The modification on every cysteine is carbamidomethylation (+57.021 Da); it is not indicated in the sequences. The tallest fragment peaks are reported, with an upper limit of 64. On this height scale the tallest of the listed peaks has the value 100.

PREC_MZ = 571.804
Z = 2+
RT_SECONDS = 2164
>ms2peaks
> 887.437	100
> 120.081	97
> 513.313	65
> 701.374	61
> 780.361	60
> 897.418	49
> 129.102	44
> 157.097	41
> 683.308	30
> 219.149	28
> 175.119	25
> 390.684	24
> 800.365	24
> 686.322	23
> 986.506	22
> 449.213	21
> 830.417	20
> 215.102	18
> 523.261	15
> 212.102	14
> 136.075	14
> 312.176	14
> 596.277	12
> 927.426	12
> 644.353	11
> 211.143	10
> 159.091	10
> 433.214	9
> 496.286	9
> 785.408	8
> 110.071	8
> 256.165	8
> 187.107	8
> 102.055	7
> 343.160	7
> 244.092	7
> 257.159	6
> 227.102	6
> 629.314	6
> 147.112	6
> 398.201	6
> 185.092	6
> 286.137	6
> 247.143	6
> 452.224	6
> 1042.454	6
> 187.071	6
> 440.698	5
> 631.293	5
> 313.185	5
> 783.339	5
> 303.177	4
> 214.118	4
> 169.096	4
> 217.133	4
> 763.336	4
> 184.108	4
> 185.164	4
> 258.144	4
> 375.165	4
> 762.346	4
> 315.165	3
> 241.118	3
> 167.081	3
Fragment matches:
175.119,y1 +R
303.177,y2 +Q
513.313,y4 +PL
644.353,y5 +M
701.374,y6 +G
830.417,y7 +E
887.437,y8 +G
986.506,y9 +V
157.097,b2 +GV
256.165,b3 +V
313.185,b4 +G
496.286,y4-NH3
129.102,a2
244.092,internal GEG
286.137,internal VGE
343.160,internal VGEG
102.055,E immonium
Possible sequences:
1. GVVGEGMPLQR (0.99)
Mods: none | Chemical formula: C48H83N15O15S | Calculated monoisotopic mass: 1141.5914 Da | Share of listed intensity explained: 41% | Backbone bonds with an ion: 8 of 10 | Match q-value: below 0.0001 | Measured neutral mass: 1141.593 Da | Order not shown by the fragments: G1-V2, P8-L9
Probably co-isolated: FVPNYANYR [z=2] - b2 247.143, y3 452.224, y4 523.261, y5 686.322, y6 800.365, y7 897.418

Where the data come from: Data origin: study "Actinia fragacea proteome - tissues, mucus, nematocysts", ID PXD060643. Sampled organism(s): Actinia fragacea. Sample details: material: nematocysts; extract: SDT buffer protein extract, trypsin digest. The digest was prepared with trypsin. These spectra were measured on Q Exactive HF.